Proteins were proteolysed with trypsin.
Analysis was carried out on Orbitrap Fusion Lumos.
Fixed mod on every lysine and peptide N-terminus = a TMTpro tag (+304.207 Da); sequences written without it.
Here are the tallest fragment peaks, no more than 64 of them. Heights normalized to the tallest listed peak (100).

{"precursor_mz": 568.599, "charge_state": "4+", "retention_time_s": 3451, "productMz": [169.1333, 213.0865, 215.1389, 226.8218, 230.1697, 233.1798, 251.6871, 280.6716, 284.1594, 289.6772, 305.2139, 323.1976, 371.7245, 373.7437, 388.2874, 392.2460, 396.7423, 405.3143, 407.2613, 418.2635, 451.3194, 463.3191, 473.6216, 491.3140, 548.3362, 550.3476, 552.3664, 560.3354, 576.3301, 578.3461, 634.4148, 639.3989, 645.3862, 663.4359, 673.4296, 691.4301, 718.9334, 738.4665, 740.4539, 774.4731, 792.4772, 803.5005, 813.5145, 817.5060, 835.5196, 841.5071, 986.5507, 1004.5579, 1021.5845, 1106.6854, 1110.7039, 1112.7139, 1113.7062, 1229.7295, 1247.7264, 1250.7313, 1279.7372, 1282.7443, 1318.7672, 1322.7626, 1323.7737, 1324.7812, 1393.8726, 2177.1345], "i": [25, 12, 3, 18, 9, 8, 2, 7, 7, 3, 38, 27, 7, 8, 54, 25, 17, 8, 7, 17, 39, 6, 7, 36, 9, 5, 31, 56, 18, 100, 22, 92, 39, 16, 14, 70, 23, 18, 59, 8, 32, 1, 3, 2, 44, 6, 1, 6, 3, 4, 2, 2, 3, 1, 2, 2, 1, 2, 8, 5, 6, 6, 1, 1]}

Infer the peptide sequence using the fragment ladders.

Precursor record: m/z 568.599 | charge 4+ | neutral mass 2270.367 Da.

The y series is read from the C-terminus and starts from water plus a proton (19.018):
y1 451.3194: +432.3016 = K(+304.21)
y2 552.3664: +101.0470 = T
y3 639.3989: +87.0325 = S
y4 738.4665: +99.0676 = V
y5 835.5196: +97.0531 = P
Remainder from the last y ion to MH+: 1435.85 = a gap, left open

For the b series, read from the N-terminus and start from a proton (1.007):
b1 392.2460: +391.2387 = S with the terminal +304.21
b2 491.3140: +99.0680 = V
b3 578.3461: +87.0321 = S
b4 691.4301: +113.0840 = L/I
b5 792.4772: +101.0471 = T
b7 1004.5579: +212.0807 = tentatively D + P, order unknown

Given the precursor mass, the b ion at 1004.5579 and the y ion at 835.5196 break bonds that are 432.30 apart: K(+304.21)

Sequence with mass gaps: SVSLT(212.0807 Da)KPVSTK. Leu and Ile weigh the same, so both are written L.

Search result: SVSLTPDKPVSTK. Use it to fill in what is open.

PD weighs 212.080, for the gap of 212.0807.
Whole peptide: calculated 2270.367 Da, measured 2270.367.

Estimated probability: 99%
Ions assigned: 213.0865 PD internal; 215.1389 LT internal; 284.1594 PVS internal; 305.2139 intact tag; 392.2460 b1; 418.2635 y5++; 451.3194 y1; 463.3191 a2; 491.3140 b2; 548.3362 DK internal; 550.3476 a3; 552.3664 y2; 560.3354 b3-H2O; 578.3461 b3; 634.4148 y6++; 639.3989 y3; 645.3862 PDK internal; 663.4359 a4; 691.4301 b4; 718.9334 b8++; 738.4665 y4; 740.4539 y8++; 774.4731 b5-H2O; 792.4772 b5; 817.5060 y5-H2O; 835.5196 y5; 841.5071 PDKPV internal; 986.5507 b7-H2O; 1004.5579 b7